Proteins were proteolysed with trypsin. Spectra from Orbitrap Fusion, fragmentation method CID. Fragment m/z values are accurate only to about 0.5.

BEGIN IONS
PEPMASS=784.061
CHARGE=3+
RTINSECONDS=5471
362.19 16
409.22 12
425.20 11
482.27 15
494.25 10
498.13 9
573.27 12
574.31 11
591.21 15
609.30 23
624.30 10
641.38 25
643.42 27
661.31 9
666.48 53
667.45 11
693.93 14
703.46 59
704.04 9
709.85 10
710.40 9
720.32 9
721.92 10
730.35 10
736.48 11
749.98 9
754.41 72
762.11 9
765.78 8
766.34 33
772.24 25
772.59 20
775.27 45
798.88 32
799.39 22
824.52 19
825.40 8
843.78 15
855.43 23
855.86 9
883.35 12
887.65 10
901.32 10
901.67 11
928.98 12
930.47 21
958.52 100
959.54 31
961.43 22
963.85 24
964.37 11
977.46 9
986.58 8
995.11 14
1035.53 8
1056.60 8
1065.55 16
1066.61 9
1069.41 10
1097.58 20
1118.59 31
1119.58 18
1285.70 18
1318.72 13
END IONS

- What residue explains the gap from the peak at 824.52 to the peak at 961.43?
  Difference 136.91, in line with histidine (H) (residue mass 137.06).

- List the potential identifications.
    LEHNFLPLTPNLHEAFDGTGK | almost certain, 99%

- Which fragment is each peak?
  362.19 y4; 494.25 b4; 624.30 y6; 641.38 b5; 643.42 y12 2+; 693.93 y13 2+; 703.46 y19 3+; 754.41 b6; 798.88 y15 2+; 824.52 y8; 825.40 y8 isotope; 961.43 y9; 995.11 b17 2+; 1065.55 b9; 1066.61 b9 isotope; 1285.70 y12

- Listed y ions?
  y4, y6, y8, y9, y12, y13, y15 and y19.

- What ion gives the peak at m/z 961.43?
  The m/z 961.43 peak is y9, meaning the last 9 residues (HEAFDGTGK), charge 1+.

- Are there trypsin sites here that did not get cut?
  No.

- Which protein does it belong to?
  Uncharacterized protein (AB1Y20_022738, A0AB34JIG0), residues 405 to 425 (other genes whose proteins hold it: 2).